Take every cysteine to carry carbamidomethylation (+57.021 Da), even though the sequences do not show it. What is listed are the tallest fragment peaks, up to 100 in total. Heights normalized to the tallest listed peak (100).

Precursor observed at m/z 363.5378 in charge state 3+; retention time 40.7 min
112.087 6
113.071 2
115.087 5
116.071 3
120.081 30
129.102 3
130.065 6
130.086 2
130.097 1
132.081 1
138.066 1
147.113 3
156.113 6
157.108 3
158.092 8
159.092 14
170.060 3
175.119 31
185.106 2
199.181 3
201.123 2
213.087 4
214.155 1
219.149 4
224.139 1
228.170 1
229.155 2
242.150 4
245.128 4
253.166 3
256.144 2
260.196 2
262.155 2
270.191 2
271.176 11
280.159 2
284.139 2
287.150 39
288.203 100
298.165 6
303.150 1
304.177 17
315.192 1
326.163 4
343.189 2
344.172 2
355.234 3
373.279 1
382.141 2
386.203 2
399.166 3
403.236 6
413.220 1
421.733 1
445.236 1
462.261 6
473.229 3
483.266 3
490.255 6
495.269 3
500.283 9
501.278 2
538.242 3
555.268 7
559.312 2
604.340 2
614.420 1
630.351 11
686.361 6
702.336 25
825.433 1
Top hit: VFRWPDLR
Confidence: 99%
Competing matches: nothing close
Modifications: none | Calculated mass: 1087.5927 Da | Matched intensity: 59% | Measured neutral mass: 1087.592 Da | Residues whose order the peaks leave open: P5-D6
Peak assignments: 112.09 is R-NH3 immonium; 120.08 is F immonium; 157.11 is y1-H2O; 158.09 is y1-NH3; 159.09 is W immonium; 175.12 is y1; 213.09 is int. PD; 219.15 is a2; 256.14 is int. WP-CO; 270.19 is y2-H2O; 271.18 is y2-NH3; 284.14 is int. WP; 288.20 is y2; 304.18 is int. FR; 315.19 is int. RW-CO; 343.19 is int. RW; 386.20 is y3-NH3; 399.17 is int. WPD; 413.22 is y6-NH3^2; 421.73 is y6^2; 490.26 is int. FRW; 495.27 is y7^2; 500.28 is y4; 555.27 is int. RWPD; 686.36 is y5; 825.43 is y6-NH3

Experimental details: Experimental condition: run type: standard. Fragmentation technique: HCD. Source: synthetic peptides.